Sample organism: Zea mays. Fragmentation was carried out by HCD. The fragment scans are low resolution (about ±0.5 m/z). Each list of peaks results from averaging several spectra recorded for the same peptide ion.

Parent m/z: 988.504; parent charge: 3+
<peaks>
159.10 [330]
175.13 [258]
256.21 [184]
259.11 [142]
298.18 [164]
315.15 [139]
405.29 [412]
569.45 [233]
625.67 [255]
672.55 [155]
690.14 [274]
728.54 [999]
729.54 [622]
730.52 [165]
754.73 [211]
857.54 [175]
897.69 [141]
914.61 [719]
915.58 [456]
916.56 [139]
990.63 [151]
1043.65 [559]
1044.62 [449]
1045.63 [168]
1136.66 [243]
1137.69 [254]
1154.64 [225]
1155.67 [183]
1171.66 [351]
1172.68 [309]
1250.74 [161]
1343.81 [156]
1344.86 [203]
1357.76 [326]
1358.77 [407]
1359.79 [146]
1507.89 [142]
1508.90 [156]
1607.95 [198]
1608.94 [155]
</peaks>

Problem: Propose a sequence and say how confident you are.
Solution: RVPFTQM(ox)LFLEEVWQEGEPLITER - 0.99

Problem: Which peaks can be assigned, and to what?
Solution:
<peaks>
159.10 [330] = immonium W
175.13 [258] = y1
256.21 [184] = b2
259.11 [142] = unknown
298.18 [164] = unknown
315.15 [139] = unknown
405.29 [412] = y3
569.45 [233] = unknown
625.67 [255] = b10^2+
672.55 [155] = unknown
690.14 [274] = b11^2+
728.54 [999] = y6
729.54 [622] = unknown
730.52 [165] = unknown
754.73 [211] = b12^2+
857.54 [175] = y7
897.69 [141] = unknown
914.61 [719] = y8
915.58 [456] = y8 13C
916.56 [139] = unknown
990.63 [151] = unknown
1043.65 [559] = y9
1044.62 [449] = unknown
1045.63 [168] = unknown
1136.66 [243] = b9
1137.69 [254] = unknown
1154.64 [225] = y10-NH3
1155.67 [183] = y10-NH3 13C
1171.66 [351] = y10
1172.68 [309] = y10 13C
1250.74 [161] = unknown
1343.81 [156] = unknown
1344.86 [203] = unknown
1357.76 [326] = y11
1358.77 [407] = unknown
1359.79 [146] = unknown
1507.89 [142] = b12
1508.90 [156] = b12 13C
1607.95 [198] = unknown
1608.94 [155] = unknown
</peaks>

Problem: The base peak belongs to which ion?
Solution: m/z 728.54 = y6; the last 6 residues (PLITER), charge 1+.

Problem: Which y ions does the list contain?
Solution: y1, y3, y6, y7, y8, y9, y10 and y11.

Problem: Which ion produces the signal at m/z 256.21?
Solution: That peak, m/z 256.21, is b2: the first 2 residues (RV), charge 1+.

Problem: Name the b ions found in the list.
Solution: b2, b9, b10, b11 and b12.